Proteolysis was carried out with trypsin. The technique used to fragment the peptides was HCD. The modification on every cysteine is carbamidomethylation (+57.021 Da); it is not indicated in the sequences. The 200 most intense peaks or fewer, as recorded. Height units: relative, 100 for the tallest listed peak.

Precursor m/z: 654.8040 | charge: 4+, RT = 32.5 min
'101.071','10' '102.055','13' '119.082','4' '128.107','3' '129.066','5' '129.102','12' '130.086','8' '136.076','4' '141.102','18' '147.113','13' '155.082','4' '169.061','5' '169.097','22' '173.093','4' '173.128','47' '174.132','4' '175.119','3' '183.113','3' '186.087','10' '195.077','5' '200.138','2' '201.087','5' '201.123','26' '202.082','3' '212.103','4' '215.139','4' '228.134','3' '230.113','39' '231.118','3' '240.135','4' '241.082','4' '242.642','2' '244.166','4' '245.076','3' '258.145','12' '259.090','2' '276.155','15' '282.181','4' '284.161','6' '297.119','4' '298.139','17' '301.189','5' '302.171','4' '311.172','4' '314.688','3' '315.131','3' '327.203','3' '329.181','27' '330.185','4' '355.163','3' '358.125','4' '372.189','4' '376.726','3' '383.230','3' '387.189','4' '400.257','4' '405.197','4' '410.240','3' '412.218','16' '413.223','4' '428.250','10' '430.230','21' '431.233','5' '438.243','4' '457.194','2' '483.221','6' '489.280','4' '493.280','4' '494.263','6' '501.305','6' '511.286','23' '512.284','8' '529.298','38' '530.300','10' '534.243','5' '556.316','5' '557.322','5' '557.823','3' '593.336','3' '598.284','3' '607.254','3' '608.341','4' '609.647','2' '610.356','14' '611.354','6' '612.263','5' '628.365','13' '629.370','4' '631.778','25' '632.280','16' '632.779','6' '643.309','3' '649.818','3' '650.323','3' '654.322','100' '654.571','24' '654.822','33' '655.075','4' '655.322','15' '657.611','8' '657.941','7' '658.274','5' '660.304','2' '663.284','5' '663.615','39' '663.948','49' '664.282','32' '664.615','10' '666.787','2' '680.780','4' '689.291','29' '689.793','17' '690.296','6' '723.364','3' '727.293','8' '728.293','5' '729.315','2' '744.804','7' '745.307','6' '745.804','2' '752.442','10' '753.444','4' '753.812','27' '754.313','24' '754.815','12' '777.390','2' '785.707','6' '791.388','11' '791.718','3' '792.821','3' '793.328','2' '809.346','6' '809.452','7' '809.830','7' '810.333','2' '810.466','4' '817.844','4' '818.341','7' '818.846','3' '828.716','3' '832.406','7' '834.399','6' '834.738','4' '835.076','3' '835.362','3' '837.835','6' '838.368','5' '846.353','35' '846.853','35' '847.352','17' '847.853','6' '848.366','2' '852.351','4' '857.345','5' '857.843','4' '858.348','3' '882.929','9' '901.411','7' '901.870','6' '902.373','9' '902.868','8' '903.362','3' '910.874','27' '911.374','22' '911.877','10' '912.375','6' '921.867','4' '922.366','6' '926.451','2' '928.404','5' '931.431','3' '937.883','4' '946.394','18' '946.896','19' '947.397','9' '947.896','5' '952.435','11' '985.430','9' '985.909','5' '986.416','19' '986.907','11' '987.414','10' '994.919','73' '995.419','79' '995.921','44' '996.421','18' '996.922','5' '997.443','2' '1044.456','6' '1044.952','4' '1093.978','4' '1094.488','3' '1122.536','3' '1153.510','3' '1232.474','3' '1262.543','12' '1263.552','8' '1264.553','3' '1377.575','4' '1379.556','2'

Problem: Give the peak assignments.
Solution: 995.419 [y17++ isotope] | 994.919 [y17++] | 663.948 [y17+++ isotope] | 173.128 [a2] | 995.921 [y17++ 2nd isotope] | 230.113 [internal TQ] | 663.615 [y17+++] | 529.298 [b5] | 846.853 [y14++ isotope] | 846.353 [y14++] | 664.282 [y17+++ 2nd isotope] | 689.291 [y11++] | 329.181 [internal VTQ] | 753.812 [y12++] | 910.874 [y15++] | 201.123 [b2] | 631.778 [y10++] | 754.313 [y12++ isotope] | 511.286 [b5-H2O] | 169.097 [internal PA] | 911.374 [y15++ isotope] | 430.230 [b4] | 946.896 [y16++ isotope] | 996.421 [y17++ 3rd isotope] | 141.102 [internal PA-CO] | 946.394 [y16++] | 689.793 [y11++ isotope] | 298.139 [internal PAE] | 847.352 [y14++ 2nd isotope] | 632.280 [y10++ isotope] | 412.218 [b4-H2O] | 276.155 [y2] | 610.356 [b6-H2O] | 147.113 [y1] | 102.055 [E immonium] | 628.365 [b6] | 258.145 [y2-H2O] | 1262.543 [y10] | 754.815 [y12++ 2nd isotope] | 129.102 [y1-H2O] | 530.300 [b5 isotope] | 664.615 [y17+++ 3rd isotope] | 186.087 [internal GQ] | 428.250 [internal VTQV] | 911.877 [y15++ 2nd isotope] | 101.071 [Q immonium] | 902.373 [y15-H2O++ isotope] | 947.397 [y16++ 2nd isotope] | 130.086 [y1-NH3] | 902.868 [y15-H2O++ 2nd isotope] | 1263.552 [y10 isotope] | 744.804 [y12-H2O++] | 818.341 [y13++ isotope] | 690.296 [y11++ 2nd isotope] | 901.870 [y15-H2O++] | 483.221 [internal PAEGQ] | 611.354 [b6-H2O isotope] | 501.305 [a5] | 1044.456 [y18++] | 632.779 [y10++ 2nd isotope] | 847.853 [y14++ 3rd isotope] | 284.161 [b3-H2O] | 745.307 [y12-H2O++ isotope] | 912.375 [y15++ 3rd isotope] | 837.835 [y14-NH3++] | 663.284 [y5] | 431.233 [b4 isotope] | 947.896 [y16++ 3rd isotope] | 534.243 [y4] | 985.909 [y17-H2O++] | 201.087 [internal AE] | 612.263 [internal PAEGQE] | 817.844 [y13++] | 297.119 [internal EGQ-H2O] | 330.185 [internal VTQ isotope] | 1377.575 [y11] | 311.172 [internal VTQ-H2O] | 629.370 [b6 isotope] | 174.132 [a2 isotope] | 413.223 [b4-H2O isotope] | 387.189 [y3-H2O] | 405.197 [y3] | 1093.978 [y19++] | 241.082 [internal EE-H2O] | 1044.952 [y18++ isotope] | 212.103 [internal TQ-H2O] | 680.780 [y11-NH3++] | 173.093 [internal AE-CO] | 937.883 [y16-NH3++] | 302.171 [b3] | 355.163 [internal PAEG] | 228.134 [internal QV] | 183.113 [b2-H2O] | 1094.488 [y19++ isotope] | 315.131 [internal EGQ] | 818.846 [y13++ 2nd isotope] | 903.362 [y15-H2O++ 3rd isotope] | 1264.553 [y10 2nd isotope] | 231.118 [internal TQ isotope] | 245.076 [internal EN(+0.98)] | 327.203 [internal QVV] | 200.138 [internal QV-CO] | 259.090 [internal EE] | 745.804 [y12-H2O++ 2nd isotope]

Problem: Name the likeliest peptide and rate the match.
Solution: TVTQVVPAEGQEN(+0.98)GQREEEEEEK
How sure: high, 99%

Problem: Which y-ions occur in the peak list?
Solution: y1, y2, y3, y4, y5, y10, y11, y12, y13, y14, y15, y16, y17, y18 and y19.